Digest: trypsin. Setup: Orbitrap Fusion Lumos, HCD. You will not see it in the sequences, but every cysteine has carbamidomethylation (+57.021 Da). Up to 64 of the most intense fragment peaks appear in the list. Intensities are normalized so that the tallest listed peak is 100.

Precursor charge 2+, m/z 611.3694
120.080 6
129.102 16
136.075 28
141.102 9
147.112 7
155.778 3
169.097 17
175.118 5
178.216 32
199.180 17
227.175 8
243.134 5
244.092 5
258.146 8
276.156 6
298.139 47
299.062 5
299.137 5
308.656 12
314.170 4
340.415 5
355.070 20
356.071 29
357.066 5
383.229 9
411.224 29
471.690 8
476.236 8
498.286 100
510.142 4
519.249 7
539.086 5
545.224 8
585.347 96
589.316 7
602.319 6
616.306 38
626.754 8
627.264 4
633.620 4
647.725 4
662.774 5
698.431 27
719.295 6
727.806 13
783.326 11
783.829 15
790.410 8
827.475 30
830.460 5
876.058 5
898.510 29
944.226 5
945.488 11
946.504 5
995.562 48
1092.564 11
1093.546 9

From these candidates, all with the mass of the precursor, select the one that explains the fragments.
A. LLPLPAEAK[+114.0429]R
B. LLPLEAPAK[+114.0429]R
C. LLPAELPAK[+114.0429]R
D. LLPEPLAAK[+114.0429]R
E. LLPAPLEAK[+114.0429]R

C fits best. Count of matched b and y ions: 5 for A, 6 for B, 8 for C, 5 for D and 6 for E.

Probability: 0.99
Labelled peaks: 175.12: y1+, 585.35: y4+, 698.43: y5+, 827.48: y6+, 898.51: y7+, 995.56: y8+, 498.29: y8++, 227.18: b2+, 199.18: a2+, 141.10: int(PA-CO), 169.10: int(PA), 243.13: int(EL), 298.14: int(PAE), 314.17: int(AEL), 411.22: int(LPAE)